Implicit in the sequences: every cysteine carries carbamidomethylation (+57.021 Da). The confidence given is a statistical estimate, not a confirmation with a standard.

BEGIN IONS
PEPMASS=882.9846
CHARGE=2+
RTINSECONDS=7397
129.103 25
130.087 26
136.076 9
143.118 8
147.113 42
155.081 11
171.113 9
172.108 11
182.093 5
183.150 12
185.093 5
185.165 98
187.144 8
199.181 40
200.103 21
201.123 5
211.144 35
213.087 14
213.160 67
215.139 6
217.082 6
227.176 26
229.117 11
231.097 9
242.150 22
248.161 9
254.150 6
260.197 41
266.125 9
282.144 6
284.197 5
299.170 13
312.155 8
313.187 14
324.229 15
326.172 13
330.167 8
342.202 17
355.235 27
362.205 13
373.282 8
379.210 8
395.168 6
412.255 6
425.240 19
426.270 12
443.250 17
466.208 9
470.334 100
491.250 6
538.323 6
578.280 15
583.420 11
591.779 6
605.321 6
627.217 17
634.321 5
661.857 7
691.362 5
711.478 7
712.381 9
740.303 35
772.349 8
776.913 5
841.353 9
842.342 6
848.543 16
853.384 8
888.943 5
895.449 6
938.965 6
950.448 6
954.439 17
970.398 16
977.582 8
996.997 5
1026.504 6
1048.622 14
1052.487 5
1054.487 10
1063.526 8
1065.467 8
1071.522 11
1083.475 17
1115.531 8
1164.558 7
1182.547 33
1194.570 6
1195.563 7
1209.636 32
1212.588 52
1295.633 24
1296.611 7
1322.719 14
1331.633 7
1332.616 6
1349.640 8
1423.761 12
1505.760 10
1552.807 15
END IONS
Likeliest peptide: unknown
Measured neutral mass: 1763.955 Da

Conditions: The study covers Caenorhabditis elegans and Homo sapiens. Digestion: trypsin. Run on Q Exactive HF, fragmented with HCD.